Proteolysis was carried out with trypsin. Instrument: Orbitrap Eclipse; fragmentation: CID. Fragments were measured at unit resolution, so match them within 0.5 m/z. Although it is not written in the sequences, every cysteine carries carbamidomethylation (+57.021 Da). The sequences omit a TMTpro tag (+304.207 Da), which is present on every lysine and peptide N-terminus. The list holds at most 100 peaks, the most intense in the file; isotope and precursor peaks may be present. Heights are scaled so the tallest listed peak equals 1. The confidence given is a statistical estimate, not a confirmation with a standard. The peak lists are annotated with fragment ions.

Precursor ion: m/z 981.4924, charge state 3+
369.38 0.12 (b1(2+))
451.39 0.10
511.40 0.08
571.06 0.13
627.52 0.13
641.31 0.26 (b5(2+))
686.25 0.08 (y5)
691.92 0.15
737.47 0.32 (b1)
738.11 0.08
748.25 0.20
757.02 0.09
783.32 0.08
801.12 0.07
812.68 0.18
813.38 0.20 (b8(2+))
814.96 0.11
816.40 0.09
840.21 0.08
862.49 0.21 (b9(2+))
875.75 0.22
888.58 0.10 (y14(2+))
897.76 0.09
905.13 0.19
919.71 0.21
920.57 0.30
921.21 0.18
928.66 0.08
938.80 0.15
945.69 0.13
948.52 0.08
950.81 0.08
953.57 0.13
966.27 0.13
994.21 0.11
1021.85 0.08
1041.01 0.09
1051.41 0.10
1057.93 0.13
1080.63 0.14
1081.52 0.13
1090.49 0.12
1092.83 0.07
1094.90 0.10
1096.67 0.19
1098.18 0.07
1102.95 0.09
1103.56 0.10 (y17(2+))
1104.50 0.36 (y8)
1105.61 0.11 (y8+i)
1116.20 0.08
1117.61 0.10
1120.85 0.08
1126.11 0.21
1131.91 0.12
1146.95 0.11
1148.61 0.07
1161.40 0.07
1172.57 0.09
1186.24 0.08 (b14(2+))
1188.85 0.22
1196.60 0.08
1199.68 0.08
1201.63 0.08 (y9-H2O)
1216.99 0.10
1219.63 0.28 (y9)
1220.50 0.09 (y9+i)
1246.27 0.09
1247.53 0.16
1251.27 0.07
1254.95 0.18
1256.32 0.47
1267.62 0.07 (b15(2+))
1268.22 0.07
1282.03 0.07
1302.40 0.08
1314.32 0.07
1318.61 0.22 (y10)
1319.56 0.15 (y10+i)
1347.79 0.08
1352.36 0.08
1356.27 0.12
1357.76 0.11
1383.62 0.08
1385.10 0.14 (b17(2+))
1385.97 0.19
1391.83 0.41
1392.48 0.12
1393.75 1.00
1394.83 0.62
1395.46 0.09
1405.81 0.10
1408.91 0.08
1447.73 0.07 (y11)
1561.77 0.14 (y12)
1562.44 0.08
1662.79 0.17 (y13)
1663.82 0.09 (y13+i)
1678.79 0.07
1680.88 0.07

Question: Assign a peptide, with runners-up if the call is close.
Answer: KPWFLTNEVDECENYFSR - 99%

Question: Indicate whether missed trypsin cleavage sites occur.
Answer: No missed sites.

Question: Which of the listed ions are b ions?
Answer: b1, b5, b8, b9, b14, b15 and b17.